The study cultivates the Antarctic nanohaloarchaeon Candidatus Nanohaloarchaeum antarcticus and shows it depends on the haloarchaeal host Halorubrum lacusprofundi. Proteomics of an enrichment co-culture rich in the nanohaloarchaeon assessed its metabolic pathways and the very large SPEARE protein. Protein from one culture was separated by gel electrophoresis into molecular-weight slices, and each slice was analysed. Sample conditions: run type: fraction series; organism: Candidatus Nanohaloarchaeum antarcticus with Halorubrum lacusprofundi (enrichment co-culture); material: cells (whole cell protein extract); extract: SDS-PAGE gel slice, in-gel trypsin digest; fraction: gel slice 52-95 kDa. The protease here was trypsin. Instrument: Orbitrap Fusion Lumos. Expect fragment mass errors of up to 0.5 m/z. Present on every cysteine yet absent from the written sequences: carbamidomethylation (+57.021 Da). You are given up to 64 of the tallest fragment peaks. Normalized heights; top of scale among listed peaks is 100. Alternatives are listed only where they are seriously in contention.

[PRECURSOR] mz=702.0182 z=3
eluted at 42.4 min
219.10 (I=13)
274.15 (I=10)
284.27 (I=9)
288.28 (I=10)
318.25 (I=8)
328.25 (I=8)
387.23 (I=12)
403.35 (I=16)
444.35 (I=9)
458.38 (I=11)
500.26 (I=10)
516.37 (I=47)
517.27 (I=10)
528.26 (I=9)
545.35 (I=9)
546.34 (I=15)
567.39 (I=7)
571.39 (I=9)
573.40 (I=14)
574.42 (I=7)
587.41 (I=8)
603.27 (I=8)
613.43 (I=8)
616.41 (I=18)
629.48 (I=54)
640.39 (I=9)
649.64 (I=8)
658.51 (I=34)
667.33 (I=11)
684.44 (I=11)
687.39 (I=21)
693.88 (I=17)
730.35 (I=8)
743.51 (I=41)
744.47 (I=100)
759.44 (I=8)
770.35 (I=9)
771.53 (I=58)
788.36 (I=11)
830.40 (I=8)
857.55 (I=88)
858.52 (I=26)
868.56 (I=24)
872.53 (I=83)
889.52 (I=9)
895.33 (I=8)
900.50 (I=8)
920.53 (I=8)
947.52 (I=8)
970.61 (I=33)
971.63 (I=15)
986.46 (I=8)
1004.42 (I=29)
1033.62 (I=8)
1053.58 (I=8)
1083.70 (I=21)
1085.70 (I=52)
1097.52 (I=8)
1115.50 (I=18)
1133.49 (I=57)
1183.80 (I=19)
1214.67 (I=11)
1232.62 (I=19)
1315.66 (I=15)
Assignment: TGDLGGDATTDEVTAAILDRL
Probability correct: 99%
Alternative assignments: -
Modified residues: none | Elemental formula: C87H146N24O36 | Precursor error: -0.2 ppm | Share of listed intensity explained: 49% | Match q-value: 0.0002 | Observed mass: 2103.033 Da
Peak annotations: 274.15: b3, 288.28: y2, 387.23: b4, 403.35: y3, 444.35: b5, 516.37: y4, 517.27: y4 iso1, 567.39: b12^2, 616.41: b7, 629.48: y5, 658.51: b14-H2O^2, 667.33: b14^2, 687.39: b8, 693.88: b15-H2O^2, 770.35: b9-H2O, 771.53: y7, 788.36: b9, 872.53: y8, 889.52: b10, 971.63: y9, 986.46: b11-H2O, 1004.42: b11, 1083.70: y10-NH3, 1115.50: b12-H2O, 1133.49: b12, 1232.62: b13, 1315.66: b14-H2O